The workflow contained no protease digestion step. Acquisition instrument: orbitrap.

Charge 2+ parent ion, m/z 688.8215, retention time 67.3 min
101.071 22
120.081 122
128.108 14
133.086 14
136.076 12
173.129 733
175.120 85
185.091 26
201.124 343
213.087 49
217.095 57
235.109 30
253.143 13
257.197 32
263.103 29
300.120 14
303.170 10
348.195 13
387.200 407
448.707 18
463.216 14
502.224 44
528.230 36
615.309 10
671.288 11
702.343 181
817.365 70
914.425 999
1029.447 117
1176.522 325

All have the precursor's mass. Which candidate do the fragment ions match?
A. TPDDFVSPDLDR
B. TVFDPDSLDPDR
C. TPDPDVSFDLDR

B

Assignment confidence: very high, 99%
Explained peaks: 120.081 is immonium F, 173.129 is a2, 175.120 is y1, 185.091 is int(DP-CO), 201.124 is b2, 213.087 is int(DP), 235.109 is int(FD-CO), 263.103 is int(FD), 300.120 is int(PDS), 348.195 is b3, 387.200 is y3, 448.707 is y8-H2O(2+), 463.216 is b4, 502.224 is y4, 528.230 is int(PDSLD), 615.309 is y5, 702.343 is y6, 817.365 is y7, 914.425 is y8, 1029.447 is y9, 1176.522 is y10